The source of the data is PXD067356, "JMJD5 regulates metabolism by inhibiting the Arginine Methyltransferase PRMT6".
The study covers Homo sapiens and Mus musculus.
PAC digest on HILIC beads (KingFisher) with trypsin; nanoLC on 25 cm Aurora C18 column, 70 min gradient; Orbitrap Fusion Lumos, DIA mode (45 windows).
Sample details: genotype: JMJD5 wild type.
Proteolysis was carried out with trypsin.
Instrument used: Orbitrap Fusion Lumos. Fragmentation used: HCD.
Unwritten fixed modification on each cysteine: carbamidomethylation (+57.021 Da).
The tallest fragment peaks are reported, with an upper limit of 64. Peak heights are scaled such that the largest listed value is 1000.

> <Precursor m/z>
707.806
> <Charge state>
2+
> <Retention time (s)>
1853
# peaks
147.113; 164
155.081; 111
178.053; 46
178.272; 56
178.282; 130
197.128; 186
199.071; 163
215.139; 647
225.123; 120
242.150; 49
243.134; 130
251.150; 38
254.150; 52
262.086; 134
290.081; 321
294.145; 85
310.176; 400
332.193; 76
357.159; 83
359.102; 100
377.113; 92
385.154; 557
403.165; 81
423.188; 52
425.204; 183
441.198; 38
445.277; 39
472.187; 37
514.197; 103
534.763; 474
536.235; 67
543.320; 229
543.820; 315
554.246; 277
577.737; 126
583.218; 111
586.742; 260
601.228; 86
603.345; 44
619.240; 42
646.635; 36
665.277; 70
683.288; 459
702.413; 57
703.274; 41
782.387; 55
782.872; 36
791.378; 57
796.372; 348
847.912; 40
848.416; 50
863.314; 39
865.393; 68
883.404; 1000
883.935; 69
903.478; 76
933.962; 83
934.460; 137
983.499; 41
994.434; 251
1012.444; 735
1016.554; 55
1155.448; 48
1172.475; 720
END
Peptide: ELCESLEEDYK
Reliability: 99%
PTMs: only the fixed ones | Calculated mass: 1413.5970 Da | Protein's organism: Homo sapiens
Matched peaks:
| m/z | ion |
|---|---|
| 883.40 | y(7) |
| 1012.44 | y(8) |
| 1172.48 | y(9) |
| 215.14 | a(2) |
| 385.15 | b(3)-H2O |
| 683.29 | y(5) |
| 310.18 | y(2) |
| 796.37 | y(6) |
| 290.08 | internal-CE |
| 554.25 | y(4) |
| 586.74 | y(9)^2 |
| 994.43 | y(8)-H2O |
| 425.20 | y(3) |
| 147.11 | y(1) |
| 262.09 | internal-CE-CO |
| 243.13 | b(2) |
| 577.74 | y(9)-H2O^2 |
| 225.12 | b(2)-H2O |
| 514.20 | b(4)-H2O |
| 359.10 | internal-CES-H2O |
| 377.11 | internal-CES |
| 601.23 | b(5)-H2O |
| 403.17 | b(3) |
| 665.28 | y(5)-H2O |
| 865.39 | y(7)-H2O |
| 536.24 | y(4)-H2O |
| 1155.45 | y(9)-NH3 |
| 619.24 | b(5) |